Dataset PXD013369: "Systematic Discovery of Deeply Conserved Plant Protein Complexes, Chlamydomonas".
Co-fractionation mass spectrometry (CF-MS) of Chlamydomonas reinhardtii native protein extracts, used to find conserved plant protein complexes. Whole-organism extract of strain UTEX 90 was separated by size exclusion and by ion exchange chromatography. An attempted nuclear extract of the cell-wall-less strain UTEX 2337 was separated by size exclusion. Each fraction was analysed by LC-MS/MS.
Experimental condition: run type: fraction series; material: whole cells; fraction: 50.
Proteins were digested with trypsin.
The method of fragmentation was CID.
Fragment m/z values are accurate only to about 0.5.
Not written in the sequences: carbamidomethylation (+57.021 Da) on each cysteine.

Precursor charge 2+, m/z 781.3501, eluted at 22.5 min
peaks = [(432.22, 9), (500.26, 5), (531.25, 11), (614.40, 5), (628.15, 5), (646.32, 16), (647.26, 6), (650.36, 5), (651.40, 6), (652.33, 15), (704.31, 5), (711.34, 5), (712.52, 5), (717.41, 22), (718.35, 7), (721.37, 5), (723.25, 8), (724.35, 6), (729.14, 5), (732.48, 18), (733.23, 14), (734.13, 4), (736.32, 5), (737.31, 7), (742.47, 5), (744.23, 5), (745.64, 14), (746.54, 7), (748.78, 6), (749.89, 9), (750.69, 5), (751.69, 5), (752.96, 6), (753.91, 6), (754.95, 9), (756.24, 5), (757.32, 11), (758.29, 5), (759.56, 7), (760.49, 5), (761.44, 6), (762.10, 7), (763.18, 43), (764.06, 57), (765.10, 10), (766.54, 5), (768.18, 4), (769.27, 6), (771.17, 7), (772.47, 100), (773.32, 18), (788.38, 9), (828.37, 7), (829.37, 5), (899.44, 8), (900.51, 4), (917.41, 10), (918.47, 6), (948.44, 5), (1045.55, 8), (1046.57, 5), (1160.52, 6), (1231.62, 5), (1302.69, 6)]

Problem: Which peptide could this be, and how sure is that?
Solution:
* QMAADQEAADVQER [0.99]

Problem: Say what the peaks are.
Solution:
y3: 432.22
y4: 531.25
y5: 646.32
y6: 717.41
y7: 788.38
y8: 917.41
y9: 1045.55
y10: 1160.52
y11: 1231.62
y12: 1302.69
b5-NH3: 500.26
b6-NH3: 628.15
b7-H2O: 756.24
b7-NH3: 757.32
b8-NH3: 828.37
p-H2O(2+): 772.47
y5+i: 647.26
y6+i: 718.35
b7-NH3+i: 758.29
b8-NH3+i: 829.37
y8+i: 918.47
y9+i: 1046.57

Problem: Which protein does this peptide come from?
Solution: Cilia- and flagella-associated protein 53 (CFAP53, A8IRJ7), residues 240 to 253.

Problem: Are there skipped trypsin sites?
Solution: There are none.